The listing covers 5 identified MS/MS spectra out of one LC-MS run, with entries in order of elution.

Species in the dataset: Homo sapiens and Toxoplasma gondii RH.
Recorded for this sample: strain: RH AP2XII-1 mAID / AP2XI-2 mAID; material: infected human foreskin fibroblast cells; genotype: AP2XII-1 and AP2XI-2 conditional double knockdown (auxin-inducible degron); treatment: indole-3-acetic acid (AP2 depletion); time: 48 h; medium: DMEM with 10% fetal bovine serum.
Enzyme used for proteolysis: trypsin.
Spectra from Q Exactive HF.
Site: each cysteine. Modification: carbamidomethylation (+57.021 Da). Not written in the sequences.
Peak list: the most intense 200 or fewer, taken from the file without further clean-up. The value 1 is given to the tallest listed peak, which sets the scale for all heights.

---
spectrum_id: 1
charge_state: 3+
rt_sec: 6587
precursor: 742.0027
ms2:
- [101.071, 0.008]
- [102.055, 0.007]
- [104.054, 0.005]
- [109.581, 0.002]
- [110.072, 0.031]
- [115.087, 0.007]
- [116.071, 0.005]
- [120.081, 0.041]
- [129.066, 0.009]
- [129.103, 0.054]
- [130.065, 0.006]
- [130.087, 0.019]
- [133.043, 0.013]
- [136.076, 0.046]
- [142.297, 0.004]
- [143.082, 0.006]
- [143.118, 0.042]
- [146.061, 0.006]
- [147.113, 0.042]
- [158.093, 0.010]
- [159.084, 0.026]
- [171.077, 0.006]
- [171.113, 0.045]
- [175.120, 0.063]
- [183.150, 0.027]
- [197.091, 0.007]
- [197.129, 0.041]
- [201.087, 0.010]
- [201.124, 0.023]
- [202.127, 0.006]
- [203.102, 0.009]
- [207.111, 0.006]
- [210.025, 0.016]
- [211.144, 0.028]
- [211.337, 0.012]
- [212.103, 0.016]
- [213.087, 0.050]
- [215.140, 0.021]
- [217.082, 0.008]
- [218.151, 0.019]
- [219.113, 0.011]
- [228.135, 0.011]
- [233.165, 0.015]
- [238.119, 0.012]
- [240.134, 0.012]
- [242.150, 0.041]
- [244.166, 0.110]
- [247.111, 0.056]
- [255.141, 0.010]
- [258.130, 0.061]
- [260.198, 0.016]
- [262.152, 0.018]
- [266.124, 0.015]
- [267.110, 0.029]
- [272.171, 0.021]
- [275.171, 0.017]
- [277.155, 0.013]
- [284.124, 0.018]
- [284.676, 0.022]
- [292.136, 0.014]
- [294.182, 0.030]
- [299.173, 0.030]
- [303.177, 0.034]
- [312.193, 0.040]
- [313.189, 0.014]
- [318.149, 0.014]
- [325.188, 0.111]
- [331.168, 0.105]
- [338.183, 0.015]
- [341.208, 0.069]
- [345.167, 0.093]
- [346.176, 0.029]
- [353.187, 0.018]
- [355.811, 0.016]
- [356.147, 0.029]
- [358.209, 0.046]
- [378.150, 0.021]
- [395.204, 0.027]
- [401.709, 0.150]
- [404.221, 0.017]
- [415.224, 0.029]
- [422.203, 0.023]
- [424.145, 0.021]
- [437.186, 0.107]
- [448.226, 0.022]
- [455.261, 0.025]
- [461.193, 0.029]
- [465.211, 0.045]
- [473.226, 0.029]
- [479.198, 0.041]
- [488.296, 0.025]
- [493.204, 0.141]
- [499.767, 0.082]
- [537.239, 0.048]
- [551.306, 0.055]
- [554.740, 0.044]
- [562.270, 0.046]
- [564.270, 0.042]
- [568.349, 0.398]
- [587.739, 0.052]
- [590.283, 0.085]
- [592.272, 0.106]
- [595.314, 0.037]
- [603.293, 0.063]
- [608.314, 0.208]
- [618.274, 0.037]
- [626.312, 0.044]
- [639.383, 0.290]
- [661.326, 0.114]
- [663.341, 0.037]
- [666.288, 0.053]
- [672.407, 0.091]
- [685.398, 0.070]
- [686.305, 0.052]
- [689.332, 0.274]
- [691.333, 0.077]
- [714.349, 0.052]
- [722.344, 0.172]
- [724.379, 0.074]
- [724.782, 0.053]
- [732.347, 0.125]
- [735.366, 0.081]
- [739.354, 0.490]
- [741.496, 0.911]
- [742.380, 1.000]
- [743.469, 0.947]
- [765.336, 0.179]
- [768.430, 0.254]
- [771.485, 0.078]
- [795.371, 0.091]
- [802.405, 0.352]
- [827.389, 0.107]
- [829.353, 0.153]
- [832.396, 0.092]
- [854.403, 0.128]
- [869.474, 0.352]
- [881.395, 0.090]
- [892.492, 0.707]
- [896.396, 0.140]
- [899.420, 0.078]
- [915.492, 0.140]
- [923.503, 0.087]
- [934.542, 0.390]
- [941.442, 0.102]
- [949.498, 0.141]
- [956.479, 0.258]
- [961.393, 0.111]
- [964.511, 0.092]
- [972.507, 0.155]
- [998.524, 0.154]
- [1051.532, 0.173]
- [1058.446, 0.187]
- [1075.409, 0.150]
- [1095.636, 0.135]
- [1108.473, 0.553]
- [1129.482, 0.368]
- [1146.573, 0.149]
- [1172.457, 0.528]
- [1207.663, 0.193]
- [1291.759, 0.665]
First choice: TAHQLGMPLTPDMYEDM[+15.9949]QK with an M+2 precursor
Estimated confidence: 0.85
Modifications: oxidation on M17; Monoisotopic mass: 2220.9854 Da; Backbone bonds with an ion: 12 of 18; From protein: Transmembrane protein (BN1205_094880, B6KAE7); Location: 176-194
Fragment assignments: 147.11 y1, 275.17 y2, 422.20 y3, 537.24 y4, 666.29 y5, 829.35 y6, 1075.41 y8, 1172.46 y9, 551.31 b5, 608.31 b6, 739.35 b7, 949.50 b9, 129.10 y1-H2O, 130.09 y1-NH3, 358.21 y3-CH4SO, 292.14 b3-H2O, 722.34 b7-NH3, 101.07 imm. Q, 102.06 imm. E, 104.05 imm. M, 110.07 imm. H, 136.08 imm. Y

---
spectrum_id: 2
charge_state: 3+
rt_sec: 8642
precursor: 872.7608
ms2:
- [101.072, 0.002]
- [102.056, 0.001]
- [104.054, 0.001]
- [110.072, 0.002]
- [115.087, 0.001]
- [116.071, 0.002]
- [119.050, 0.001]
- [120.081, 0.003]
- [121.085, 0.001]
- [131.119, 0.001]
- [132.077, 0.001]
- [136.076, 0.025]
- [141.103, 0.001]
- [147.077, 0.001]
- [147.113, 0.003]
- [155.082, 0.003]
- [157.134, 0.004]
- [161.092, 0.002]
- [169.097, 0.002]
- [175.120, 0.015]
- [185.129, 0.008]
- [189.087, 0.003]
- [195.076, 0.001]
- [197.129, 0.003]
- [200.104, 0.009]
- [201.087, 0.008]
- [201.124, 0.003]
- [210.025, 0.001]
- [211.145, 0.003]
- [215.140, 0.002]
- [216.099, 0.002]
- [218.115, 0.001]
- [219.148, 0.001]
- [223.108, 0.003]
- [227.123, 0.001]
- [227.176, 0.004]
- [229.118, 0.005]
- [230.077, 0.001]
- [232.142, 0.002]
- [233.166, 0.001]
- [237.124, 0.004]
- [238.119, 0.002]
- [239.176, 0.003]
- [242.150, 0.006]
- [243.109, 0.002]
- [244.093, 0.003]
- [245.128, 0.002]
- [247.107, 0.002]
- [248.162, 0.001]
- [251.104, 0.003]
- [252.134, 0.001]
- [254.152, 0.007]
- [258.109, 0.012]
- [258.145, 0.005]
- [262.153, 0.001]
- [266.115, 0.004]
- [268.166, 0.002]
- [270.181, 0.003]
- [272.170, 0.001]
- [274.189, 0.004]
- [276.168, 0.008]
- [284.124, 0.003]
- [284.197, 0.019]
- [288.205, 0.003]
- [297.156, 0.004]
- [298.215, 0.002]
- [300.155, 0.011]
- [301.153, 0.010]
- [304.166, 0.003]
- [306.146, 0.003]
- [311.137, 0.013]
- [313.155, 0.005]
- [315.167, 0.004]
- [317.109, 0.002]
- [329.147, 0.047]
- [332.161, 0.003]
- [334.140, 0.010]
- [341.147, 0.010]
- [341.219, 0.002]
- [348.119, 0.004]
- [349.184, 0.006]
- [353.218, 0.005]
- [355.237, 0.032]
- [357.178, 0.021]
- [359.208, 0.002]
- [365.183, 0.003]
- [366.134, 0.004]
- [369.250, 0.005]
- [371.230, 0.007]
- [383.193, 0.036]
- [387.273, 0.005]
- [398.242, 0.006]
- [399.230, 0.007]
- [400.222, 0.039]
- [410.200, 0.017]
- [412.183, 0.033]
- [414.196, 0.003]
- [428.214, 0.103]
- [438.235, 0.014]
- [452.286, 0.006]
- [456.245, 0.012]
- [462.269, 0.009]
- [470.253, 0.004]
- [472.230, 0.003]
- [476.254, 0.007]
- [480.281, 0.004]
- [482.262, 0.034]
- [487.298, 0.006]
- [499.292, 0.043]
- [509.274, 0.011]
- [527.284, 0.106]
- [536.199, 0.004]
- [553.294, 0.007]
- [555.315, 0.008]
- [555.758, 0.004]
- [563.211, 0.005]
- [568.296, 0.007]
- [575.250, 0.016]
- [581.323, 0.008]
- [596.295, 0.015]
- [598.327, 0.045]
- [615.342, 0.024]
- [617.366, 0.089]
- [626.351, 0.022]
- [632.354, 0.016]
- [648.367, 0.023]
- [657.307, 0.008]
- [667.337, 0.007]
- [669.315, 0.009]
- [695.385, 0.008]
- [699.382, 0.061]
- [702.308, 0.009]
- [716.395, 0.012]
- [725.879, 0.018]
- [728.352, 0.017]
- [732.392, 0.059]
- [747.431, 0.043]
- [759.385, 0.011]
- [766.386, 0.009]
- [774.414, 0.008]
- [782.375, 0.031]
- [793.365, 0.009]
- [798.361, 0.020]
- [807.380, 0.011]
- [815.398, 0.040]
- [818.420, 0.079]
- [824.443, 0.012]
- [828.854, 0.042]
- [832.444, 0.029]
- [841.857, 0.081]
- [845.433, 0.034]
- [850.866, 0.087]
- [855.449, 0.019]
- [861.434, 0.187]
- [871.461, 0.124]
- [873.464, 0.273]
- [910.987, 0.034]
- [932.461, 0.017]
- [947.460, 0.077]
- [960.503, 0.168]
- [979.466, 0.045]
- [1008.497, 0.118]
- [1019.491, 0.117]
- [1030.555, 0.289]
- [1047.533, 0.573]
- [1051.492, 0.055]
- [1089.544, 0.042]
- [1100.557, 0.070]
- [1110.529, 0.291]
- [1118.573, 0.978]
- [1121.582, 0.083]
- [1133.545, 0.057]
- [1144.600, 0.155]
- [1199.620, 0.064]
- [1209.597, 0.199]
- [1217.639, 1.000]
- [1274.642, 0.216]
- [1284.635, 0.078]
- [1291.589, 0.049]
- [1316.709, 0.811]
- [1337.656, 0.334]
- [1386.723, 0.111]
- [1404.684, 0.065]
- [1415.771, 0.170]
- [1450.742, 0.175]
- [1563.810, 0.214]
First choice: STYSDNQSAVLIQVYEGERPMTK
Estimated confidence: 0.90
Modifications: none; Monoisotopic mass: 2615.2537 Da; Backbone bonds with an ion: 14 of 22; From protein: Chaperonin protein BiP (BN1205_095730, A0A0F7V8D8); Location: 459-481
Fragment assignments: 147.11 y1, 248.16 y2, 476.25 y4, 632.35 y5, 818.42 y7, 947.46 y8, 1110.53 y9, 1209.60 y10, 1337.66 y11, 1450.74 y12, 725.88 y12++, 1563.81 y13, 910.99 y16++, 1089.54 y19++, 189.09 b2, 116.07 y2-NH3++, 596.30 y10-H2O++, 334.14 b3-H2O, 536.20 b5-H2O, 161.09 a2, 101.07 imm. Q, 102.06 imm. E, 104.05 imm. M, 136.08 imm. Y

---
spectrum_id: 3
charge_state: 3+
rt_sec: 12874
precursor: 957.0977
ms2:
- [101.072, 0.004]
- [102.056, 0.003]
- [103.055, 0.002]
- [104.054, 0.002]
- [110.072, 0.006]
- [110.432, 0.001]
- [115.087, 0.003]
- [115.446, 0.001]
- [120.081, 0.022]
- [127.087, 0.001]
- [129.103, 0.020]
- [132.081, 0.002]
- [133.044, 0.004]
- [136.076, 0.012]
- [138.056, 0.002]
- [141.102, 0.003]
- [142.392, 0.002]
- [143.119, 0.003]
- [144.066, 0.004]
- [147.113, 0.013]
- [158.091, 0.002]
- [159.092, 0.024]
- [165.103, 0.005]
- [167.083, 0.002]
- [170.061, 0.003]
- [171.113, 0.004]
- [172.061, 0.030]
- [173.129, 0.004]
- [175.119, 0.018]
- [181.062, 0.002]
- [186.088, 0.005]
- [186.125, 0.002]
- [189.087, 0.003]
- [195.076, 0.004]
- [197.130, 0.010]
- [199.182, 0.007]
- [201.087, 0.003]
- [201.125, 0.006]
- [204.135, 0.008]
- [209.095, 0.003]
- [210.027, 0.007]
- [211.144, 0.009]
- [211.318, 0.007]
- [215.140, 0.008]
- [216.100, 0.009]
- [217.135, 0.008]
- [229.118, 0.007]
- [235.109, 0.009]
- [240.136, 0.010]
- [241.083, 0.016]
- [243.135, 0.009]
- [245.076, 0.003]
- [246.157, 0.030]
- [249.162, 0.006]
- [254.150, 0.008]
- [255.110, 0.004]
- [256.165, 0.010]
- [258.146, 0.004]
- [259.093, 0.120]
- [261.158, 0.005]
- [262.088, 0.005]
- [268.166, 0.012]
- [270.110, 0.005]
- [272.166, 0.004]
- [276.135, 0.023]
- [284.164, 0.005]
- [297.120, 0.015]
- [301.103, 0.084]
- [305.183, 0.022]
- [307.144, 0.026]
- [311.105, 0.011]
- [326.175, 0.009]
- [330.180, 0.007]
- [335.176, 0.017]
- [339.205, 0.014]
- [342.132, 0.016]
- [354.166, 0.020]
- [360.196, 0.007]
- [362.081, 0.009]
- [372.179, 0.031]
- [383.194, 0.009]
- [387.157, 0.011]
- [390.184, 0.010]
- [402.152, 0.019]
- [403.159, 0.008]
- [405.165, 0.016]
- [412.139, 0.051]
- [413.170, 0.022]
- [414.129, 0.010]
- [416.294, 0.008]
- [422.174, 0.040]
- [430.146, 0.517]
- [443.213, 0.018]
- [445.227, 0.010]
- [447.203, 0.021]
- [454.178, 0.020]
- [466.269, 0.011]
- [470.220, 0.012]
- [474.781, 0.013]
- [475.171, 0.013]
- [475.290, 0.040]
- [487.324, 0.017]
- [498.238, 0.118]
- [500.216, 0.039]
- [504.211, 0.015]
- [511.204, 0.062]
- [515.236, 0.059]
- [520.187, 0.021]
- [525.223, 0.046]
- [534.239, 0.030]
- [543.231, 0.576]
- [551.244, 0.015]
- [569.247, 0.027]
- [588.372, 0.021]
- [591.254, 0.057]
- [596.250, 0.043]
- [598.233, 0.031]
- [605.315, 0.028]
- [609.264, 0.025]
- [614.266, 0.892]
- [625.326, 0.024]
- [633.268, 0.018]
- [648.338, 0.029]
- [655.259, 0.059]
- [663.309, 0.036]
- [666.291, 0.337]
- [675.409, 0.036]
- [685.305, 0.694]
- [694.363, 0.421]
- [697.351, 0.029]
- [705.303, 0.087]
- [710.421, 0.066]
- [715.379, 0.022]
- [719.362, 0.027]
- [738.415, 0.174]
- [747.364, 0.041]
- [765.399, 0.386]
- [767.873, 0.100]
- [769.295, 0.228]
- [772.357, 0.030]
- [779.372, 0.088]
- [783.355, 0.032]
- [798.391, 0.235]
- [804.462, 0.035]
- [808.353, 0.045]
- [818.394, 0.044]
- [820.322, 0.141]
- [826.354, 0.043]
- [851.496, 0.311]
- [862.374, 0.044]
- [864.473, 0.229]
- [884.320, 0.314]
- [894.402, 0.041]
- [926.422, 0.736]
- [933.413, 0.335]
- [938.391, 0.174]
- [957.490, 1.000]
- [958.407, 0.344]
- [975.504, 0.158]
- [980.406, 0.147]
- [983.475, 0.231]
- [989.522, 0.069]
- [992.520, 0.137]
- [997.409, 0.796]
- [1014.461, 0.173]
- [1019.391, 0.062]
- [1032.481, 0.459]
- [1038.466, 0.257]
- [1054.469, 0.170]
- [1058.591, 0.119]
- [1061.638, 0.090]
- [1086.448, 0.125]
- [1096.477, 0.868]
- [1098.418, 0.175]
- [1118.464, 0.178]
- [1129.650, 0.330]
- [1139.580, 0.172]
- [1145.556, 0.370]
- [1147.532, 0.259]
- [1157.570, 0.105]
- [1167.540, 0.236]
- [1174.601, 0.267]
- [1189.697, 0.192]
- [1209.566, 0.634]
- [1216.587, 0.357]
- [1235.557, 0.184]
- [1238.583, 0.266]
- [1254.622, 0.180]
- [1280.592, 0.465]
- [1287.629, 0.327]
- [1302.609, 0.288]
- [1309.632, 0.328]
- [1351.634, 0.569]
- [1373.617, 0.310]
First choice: QLM[+15.9949]HWNECPSWEDFQVAPVYGMK with an M+1 precursor
Estimated confidence: 0.85
Other contenders: QLMHW[+15.9949]NECPSWEDFQVAPVYGMK with an M+1 precursor - 0.05
The site of the modification is ambiguous.
Modifications: oxidation on M3; Monoisotopic mass: 2867.2506 Da; Backbone bonds with an ion: 10 of 22; From protein: P-type Ca(2+) transporter (BN1205_025160, B6KJD0); Location: 940-962
Fragment assignments (first sequence): 147.11 y1, 335.18 y3, 498.24 y4, 694.36 y6, 765.40 y7, 864.47 y8, 992.52 y9, 1139.58 y10, 1254.62 y11, 826.35 b6, 129.10 y1-H2O, 975.50 y9-NH3, 255.11 b4-NH3++, 808.35 b6-H2O, 938.39 b7-NH3, 1098.42 b8-NH3, 598.23 b9-NH3++, 101.07 a1, 102.06 imm. E, 104.05 imm. M, 110.07 imm. H, 120.08 imm. F, 133.04 imm. C(cam), 136.08 imm. Y, 159.09 imm. W

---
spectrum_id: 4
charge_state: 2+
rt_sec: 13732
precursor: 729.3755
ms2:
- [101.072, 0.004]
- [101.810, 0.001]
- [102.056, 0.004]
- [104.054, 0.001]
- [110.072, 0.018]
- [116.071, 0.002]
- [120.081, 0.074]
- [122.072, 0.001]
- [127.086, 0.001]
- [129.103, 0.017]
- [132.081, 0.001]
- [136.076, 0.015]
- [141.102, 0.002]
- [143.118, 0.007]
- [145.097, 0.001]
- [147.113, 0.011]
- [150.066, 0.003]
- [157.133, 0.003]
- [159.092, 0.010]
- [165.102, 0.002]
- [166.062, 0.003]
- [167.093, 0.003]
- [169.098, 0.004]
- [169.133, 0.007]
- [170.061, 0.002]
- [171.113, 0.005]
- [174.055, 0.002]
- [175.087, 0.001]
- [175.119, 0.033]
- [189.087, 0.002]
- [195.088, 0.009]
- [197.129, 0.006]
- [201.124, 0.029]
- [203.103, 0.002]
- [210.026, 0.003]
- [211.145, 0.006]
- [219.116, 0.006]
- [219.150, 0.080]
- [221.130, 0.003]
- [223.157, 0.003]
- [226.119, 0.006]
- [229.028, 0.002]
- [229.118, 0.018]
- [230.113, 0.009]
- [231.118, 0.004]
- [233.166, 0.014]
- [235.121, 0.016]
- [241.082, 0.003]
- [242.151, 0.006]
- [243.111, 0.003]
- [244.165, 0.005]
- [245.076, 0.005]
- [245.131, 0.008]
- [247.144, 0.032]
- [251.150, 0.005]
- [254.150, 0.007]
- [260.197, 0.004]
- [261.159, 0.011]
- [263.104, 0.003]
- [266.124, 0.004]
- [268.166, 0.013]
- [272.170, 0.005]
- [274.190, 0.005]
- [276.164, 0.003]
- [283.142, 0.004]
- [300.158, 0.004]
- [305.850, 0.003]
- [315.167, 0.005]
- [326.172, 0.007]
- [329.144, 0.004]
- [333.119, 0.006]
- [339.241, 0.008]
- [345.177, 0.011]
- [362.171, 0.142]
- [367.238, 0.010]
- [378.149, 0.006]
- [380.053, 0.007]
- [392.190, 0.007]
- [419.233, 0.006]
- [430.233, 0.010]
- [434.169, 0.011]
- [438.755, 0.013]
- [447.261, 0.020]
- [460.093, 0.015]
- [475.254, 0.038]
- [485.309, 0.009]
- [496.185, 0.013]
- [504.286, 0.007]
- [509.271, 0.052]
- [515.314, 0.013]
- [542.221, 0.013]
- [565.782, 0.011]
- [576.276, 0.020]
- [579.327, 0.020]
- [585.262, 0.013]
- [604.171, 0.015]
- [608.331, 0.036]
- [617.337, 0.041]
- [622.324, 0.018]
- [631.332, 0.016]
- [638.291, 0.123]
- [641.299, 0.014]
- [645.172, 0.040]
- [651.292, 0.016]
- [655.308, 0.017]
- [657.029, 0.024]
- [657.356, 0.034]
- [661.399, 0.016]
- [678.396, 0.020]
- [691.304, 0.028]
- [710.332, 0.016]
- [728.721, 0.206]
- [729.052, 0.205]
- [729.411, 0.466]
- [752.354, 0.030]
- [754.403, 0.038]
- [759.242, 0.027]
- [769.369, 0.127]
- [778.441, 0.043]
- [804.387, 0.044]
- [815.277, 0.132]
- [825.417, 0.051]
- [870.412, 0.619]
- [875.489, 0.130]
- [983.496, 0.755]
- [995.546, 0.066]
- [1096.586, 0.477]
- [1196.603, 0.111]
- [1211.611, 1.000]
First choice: FVDILTNW[+31.9898]YVR
Estimated confidence: 0.85
Modifications: dioxidation on W8; Monoisotopic mass: 1456.7351 Da; Backbone bonds with an ion: 7 of 10; From protein: Isoleucine--tRNA ligase, cytoplasmic (IARS1, P41252); Location: 726-736
Fragment assignments: 175.12 y1, 274.19 y2, 769.37 y5, 870.41 y6, 983.50 y7, 1096.59 y8, 1211.61 y9, 247.14 b2, 362.17 b3, 475.25 b4, 638.29 y4-NH3, 219.15 a2, 447.26 a4, 201.12 internal DI-CO, 229.12 internal DI, 333.12 internal NW[+31.9898], 434.17 internal TNW[+31.9898], 496.19 internal NW[+31.9898]Y, 120.08 imm. F, 136.08 imm. Y, 159.09 imm. W

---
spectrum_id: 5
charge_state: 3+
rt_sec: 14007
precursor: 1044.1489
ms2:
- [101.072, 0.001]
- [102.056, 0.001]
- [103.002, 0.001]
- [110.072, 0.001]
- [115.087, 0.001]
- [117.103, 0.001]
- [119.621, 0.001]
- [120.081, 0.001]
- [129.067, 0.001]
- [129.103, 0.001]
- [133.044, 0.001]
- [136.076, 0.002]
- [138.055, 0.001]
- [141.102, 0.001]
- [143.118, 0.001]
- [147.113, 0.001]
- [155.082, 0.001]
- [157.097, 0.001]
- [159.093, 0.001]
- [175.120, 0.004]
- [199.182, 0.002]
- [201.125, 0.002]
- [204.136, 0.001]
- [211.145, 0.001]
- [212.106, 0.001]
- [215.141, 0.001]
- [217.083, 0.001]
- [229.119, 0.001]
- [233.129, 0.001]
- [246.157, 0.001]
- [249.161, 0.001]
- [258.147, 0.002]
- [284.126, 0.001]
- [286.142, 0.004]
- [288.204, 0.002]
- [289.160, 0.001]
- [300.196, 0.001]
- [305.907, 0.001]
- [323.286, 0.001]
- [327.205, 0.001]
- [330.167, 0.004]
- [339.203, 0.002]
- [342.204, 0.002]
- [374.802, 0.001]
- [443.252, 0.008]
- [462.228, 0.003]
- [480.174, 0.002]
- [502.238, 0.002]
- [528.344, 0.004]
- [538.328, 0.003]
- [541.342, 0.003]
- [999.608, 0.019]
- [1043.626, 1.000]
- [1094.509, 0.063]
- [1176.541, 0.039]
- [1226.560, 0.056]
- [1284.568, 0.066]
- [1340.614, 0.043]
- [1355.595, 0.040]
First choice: GDIYLDTYVGWYNEREETFVSESEAR with an M+2 precursor
Estimated confidence: 0.90
Modifications: none; Monoisotopic mass: 3127.4047 Da; Backbone bonds with an ion: 8 of 25; From protein: methionine--tRNA ligase (TGRH88_014140, A0A7J6KBX0); Location: 388-413
Fragment assignments: 175.12 y1, 246.16 y2, 462.23 y4, 1094.51 y18++, 1226.56 y20++, 1340.61 y22++, 286.14 b3, 1176.54 b19++, 258.15 a3, 129.10 internal VG-CO, 157.10 internal VG, 201.13 internal DI-CO, 217.08 internal DT, 229.12 internal DI, 330.17 internal LDT, 102.06 imm. E, 120.08 imm. F, 136.08 imm. Y, 159.09 imm. W